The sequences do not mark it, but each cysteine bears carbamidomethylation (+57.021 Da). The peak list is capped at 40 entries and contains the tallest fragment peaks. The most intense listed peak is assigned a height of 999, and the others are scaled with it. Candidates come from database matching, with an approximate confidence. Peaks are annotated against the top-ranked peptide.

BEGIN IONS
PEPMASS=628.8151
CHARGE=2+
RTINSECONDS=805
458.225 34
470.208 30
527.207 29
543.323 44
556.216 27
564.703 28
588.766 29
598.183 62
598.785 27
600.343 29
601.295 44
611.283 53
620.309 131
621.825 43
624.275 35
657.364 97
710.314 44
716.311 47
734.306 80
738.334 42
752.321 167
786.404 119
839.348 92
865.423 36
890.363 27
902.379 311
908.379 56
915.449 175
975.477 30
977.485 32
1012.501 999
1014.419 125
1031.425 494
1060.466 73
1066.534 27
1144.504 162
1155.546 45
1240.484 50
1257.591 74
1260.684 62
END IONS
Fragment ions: y(5)+ at 543.323 | y(6)+ +N at 657.364 | y(7)+ +E at 786.404 | y(8)+ +E at 915.449 | y(8)++ at 458.225 | y(9)+ +P at 1012.501 | internal PEENG at 527.207
Top hit: IMPEENGITPR (almost certain, 99%)
PTMs: none; Elemental formula: C53H89N15O18S; Calculated monoisotopic mass: 1255.6231 Da; Precursor error: -5.9 ppm; Explained intensity: 36%; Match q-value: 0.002; Specificity: one end was not made by the enzyme; Residues the ladder does not order: I1-M2, G7-R11

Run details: Digestion: trypsin. Analysis was carried out on timsTOF Pro.